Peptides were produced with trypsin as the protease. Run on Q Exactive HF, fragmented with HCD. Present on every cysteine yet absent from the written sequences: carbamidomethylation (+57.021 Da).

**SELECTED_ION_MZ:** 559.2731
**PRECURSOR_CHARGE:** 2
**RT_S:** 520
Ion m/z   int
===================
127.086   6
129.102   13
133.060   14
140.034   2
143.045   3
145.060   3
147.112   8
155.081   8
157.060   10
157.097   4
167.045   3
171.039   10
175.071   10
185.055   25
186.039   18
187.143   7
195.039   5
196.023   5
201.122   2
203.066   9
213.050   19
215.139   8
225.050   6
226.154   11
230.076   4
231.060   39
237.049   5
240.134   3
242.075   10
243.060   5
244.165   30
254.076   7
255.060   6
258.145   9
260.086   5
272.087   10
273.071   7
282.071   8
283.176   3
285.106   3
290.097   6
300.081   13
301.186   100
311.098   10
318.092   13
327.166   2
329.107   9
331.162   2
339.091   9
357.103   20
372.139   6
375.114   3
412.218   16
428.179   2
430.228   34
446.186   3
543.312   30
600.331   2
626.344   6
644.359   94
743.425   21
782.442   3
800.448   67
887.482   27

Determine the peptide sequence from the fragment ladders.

Converting the precursor at m/z 559.2731 (2+) to neutral mass gives 1116.532 Da.

Starting from water plus a proton (19.018), the y series reads from the C-terminus:
y1 147.112: +128.094 = K
y2 244.165: +97.053 = P
y3 301.186: +57.021 = G
y4 430.228: +129.042 = E
y5 543.312: +113.084 = L/I
y6 644.359: +101.047 = T
y7 743.425: +99.066 = V
y8 800.448: +57.023 = G
y9 887.482: +87.034 = S
From the final y ion to the full peptide (MH+): 230.06 = a gap consistent with D + D

With a proton (1.007) as the starting point, the b ladder from the N-terminus reads:
b2 231.060: +230.053 = a gap consistent with D + D
b3 318.092: +87.032 = S
b4 375.114: +57.022 = G

Putting the steps together: [230.053 Da]SGVTLEGPK. This is not a full sequence. Any L could be I.

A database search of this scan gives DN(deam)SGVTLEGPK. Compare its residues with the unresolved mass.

- DN(deam): calculated 230.054, observed 230.053
Its calculated mass is 1116.530 Da, and the precursor gives 1116.532.

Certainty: 0.98
Peak assignments: 301.186 y3, 644.359 y6, 800.448 y8, 231.060 b2, 430.228 y4, 244.165 y2, 543.312 y5, 887.482 y9, 743.425 y7, 357.103 b4-18, 213.050 b2-18, 412.218 y4-18, 318.092 b3, 129.102 y1-18, 300.081 b3-18, 226.154 y2-18, 242.075 int N(deam)SG-18, 203.066 a2, 258.145 int GVT, 147.112 y1, 215.139 int TL, 155.081 int GP, 187.143 int TL-28, 626.344 y6-18, 290.097 a3, 127.086 int GP-28, 260.086 int N(deam)SG, 157.097 int GV, 145.060 int SG, 240.134 int GVT-18, 283.176 y3-18, 782.442 y8-18, 375.114 b4, 201.122 int VT